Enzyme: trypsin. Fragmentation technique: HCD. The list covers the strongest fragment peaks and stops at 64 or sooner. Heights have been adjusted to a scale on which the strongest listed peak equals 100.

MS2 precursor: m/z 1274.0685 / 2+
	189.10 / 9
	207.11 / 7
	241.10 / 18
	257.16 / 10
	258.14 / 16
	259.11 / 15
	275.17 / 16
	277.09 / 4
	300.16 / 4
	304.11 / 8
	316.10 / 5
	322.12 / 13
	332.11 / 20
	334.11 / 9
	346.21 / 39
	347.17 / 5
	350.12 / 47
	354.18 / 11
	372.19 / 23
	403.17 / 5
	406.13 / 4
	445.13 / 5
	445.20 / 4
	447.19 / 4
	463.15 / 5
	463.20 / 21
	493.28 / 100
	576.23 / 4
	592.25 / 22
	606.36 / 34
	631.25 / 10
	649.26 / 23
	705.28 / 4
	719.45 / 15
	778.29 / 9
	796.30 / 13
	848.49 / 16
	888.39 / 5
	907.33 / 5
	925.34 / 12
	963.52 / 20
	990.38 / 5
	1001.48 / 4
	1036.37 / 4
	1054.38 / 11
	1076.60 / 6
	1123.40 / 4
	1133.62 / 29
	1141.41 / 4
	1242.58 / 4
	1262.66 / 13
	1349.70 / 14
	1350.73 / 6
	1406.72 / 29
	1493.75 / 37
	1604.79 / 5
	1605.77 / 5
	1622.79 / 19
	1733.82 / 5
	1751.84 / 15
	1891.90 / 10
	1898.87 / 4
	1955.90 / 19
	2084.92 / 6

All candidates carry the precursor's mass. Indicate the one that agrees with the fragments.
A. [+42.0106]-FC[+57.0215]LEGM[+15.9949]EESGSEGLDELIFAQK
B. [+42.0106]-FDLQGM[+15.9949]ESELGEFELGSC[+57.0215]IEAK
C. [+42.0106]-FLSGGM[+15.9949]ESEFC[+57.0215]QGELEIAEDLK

Choice A ([+42.0106]-FC[+57.0215]LEGM[+15.9949]EESGSEGLDELIFAQK). Matched b and y fragment ions: 26 for A, 0 for B and 0 for C.

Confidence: good
Fragment annotation: 257.16 y2-H2O, 258.14 y2-NH3, 275.17 y2, 277.09 int M[+15.9949]E, 300.16 int LEG, 316.10 int EGM[+15.9949]-H2O, 322.12 a2, 332.11 b2-H2O, 334.11 int EGM[+15.9949], 346.21 y3, 347.17 int FAQ, 350.12 b2, 403.17 int C[+57.0215]LE, 406.13 int M[+15.9949]EE, 447.19 int LEGM[+15.9949], 463.20 b3, 493.28 y4, 592.25 b4, 606.36 y5, 631.25 b5-H2O, 649.26 b5, 719.45 y6, 778.29 b6-H2O, 796.30 b6, 848.49 y7, 907.33 b7-H2O, 925.34 b7, 963.52 y8, 1036.37 b8-H2O, 1054.38 b8, 1076.60 y9, 1123.40 b9-H2O, 1133.62 y10, 1141.41 b9, 1262.66 y11, 1349.70 y12, 1406.72 y13, 1493.75 y14, 1604.79 y15-H2O, 1605.77 y15-NH3, 1622.79 y15, 1733.82 y16-H2O, 1751.84 y16, 1891.90 y18-CH4SO, 1898.87 y17, 1955.90 y18, 2084.92 y19